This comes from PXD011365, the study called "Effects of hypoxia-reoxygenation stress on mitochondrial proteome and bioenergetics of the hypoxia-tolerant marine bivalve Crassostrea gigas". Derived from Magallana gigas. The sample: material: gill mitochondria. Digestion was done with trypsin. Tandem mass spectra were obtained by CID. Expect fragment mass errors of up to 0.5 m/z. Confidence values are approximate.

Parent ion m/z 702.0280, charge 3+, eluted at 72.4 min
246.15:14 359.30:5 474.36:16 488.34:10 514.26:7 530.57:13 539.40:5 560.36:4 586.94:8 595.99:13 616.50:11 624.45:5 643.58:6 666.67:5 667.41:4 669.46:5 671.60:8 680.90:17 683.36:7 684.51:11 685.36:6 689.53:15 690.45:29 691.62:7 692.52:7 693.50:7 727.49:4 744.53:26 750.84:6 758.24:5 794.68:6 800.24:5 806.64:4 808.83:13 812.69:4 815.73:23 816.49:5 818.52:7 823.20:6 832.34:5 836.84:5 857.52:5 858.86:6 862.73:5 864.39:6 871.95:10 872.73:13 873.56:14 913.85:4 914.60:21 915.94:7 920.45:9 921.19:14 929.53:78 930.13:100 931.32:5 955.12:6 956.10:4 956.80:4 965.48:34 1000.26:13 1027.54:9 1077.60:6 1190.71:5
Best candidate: EREDLGVDLYGIQQELAR (0.99)
Molecular formula: C90H146N26O32; Matched intensity: 48%; Residues whose order the peaks leave open: E1-L5, G6-L9, Y10-G11
Peak identities: 246.15 = y2 | 359.30 = y3 | 488.34 = y4 | 530.57 = y9-H2O 2+ or b4 | 539.40 = y9 2+ | 586.94 = b10-H2O 2+ or y10-H2O 2+ | 595.99 = y10 2+ or b10 2+ | 616.50 = y5 | 624.45 = b11 2+ | 643.58 = b5 | 680.90 = b12 2+ | 683.36 = b6-NH3 | 727.49 = y6-NH3 | 744.53 = y6 | 808.83 = b14 2+ | 857.52 = y7 | 873.56 = b15 2+ | 914.60 = y8 or b8 | 921.19 = b16-H2O 2+ | 930.13 = b16 2+ | 965.48 = b17 2+ | 1027.54 = b9 | 1077.60 = y9